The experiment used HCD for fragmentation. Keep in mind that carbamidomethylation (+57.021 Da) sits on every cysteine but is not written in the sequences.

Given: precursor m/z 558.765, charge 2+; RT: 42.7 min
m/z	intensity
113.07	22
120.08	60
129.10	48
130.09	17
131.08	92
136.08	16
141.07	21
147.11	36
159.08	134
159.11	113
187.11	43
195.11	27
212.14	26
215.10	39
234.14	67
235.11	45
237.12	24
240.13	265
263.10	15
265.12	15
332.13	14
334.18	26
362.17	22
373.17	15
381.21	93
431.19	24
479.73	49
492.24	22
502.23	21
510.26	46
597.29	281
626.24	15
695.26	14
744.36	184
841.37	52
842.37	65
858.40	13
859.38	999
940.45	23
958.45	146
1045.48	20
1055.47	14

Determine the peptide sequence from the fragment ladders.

Charge 2+ and m/z 558.765 put the neutral mass of the precursor at 1115.515 Da.

y ladder from the C-terminus, baseline water + proton = 19.018:
y1 147.11: +128.09 = K
y2 234.14: +87.03 = S
y3 381.21: +147.07 = F
y4 510.26: +129.05 = E
y5 597.29: +87.03 = S
y6 744.36: +147.07 = F
y7 859.38: +115.02 = a mass that would fit D
y8 958.45: +99.07 = V
y9 1045.48: +87.03 = S
Delta (MH+ - last y): 71.04 = A

The b-ion series, read from the N-terminus, with a start of 1.007 (one proton):
b2 159.08: +158.07 = a gap that fits A + S, or G + T (order open)
b4 373.17: +214.09 = a gap that fits D + V (order open)

Partial sequence: ASV[115.02 Da]FSEFSK.

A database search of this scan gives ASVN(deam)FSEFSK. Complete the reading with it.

N(deam) accounts for the 115.02 gap (calc. 115.027).
Its calculated mass is 1115.514 Da, and the precursor gives 1115.515.

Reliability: 99%
Annotated peaks: 120.08 [immonium F], 129.10 [y1-H2O], 130.09 [y1-NH3], 131.08 [a2], 141.07 [b2-H2O], 147.11 [y1], 159.08 [b2], 159.11 [int(SV-CO)], 187.11 [int(SV)], 215.10 [int(VN(deam))], 234.14 [y2], 235.11 [int(FS)], 240.13 [b3-H2O], 263.10 [int(N(deam)F)], 362.17 [int(VN(deam)F)], 373.17 [b4], 381.21 [y3], 479.73 [y8(2+)], 492.24 [y4-H2O], 502.23 [b5-H2O], 510.26 [y4], 597.29 [y5], 744.36 [y6], 841.37 [y7-H2O], 859.38 [y7], 940.45 [y8-H2O], 958.45 [y8], 1045.48 [y9]